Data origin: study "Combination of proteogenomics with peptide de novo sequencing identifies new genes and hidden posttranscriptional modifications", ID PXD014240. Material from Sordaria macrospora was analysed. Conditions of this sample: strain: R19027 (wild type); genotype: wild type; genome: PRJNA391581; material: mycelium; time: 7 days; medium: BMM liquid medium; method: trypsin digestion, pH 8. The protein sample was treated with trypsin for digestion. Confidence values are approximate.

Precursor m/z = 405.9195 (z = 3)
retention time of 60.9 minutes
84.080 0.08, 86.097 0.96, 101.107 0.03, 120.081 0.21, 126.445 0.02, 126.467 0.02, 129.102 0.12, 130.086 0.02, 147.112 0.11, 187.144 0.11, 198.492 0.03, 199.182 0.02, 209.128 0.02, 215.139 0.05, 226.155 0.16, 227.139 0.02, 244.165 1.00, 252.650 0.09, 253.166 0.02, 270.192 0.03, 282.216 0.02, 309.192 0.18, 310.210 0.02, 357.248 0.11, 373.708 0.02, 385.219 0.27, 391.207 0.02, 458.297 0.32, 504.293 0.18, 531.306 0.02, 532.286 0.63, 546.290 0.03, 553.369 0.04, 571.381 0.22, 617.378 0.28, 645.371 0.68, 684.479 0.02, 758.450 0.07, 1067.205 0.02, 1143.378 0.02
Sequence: LRDFLLTLPK
How sure: 99%
PTMs: none | Formula: C58H98N14O14 | Calculated mass: 1214.7387 Da | Intensity explained: 91% | Bond coverage: 8 of 9 | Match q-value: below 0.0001 | Source protein: Single-stranded DNA-binding protein (SMACR_02284, A0A8S8ZKF1) | Location: 82-91 | Taxon: Sordaria macrospora | Residues the ladder does not order: L1-R2
Peak labels: imm. K-NH3 = 84.080; imm. L/I = 86.097; imm. K = 101.107; imm. F = 120.081; y1-H2O = 129.102; y1-NH3 = 130.086; y1 = 147.112; LT-CO internal = 187.144; LT internal = 215.139; y2-H2O = 226.155; y2-NH3 = 227.139; y2 = 244.165; b2-NH3 = 253.166; b2 = 270.192; y3 = 357.248; b3 = 385.219; y4 = 458.297; a4 = 504.293; b4 = 532.286; y5-H2O = 553.369; y5 = 571.381; a5 = 617.378; b5 = 645.371; b6 = 758.450